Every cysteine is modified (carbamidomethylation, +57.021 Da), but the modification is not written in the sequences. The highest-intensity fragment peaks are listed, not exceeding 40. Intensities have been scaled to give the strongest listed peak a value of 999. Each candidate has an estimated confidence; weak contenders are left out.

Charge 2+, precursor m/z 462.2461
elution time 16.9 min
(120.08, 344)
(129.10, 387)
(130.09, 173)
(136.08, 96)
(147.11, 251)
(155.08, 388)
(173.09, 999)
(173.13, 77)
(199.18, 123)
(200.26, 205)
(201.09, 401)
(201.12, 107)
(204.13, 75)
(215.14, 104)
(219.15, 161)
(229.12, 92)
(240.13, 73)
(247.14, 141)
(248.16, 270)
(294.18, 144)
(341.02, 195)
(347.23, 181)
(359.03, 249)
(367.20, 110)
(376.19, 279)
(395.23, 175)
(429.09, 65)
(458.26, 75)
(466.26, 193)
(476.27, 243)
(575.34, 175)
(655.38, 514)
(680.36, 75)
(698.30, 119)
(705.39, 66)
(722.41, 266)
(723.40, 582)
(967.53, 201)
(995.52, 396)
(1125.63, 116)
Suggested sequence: AEGSLATFK 99%
Mods: none
Elemental formula: C41H66N10O14
Mass error: +1.8 ppm
Share of listed intensity explained: 42%
Cleavages seen: 5 of 8
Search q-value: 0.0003
Protein match: Circadian clock-controlled protein (LOC409602, A0A7M7R6C9)
Residues: 131-139
Taxon: Apis mellifera
Precursor neutral mass: 922.478 Da
Stretches of unproven order: A1-E2, G3-L5
Assigned peaks:
120.08	imm F
129.10	y(1)-H2O+
130.09	y(1)-NH3+
147.11	y(1)+
173.09	a(2)+
201.09	b(2)+
294.18	y(2)+
395.23	y(3)+
466.26	y(4)+
705.39	y(7)-H2O+
723.40	y(7)+

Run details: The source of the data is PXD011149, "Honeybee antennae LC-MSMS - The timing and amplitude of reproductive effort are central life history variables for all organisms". Species of origin: Apis mellifera. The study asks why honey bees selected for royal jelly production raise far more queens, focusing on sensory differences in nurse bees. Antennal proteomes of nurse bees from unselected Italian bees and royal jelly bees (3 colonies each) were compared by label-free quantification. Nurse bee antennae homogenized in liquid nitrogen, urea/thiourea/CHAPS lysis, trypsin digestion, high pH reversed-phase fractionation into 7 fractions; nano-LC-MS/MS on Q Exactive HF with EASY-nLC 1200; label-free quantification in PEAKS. The enzyme used for digestion was trypsin.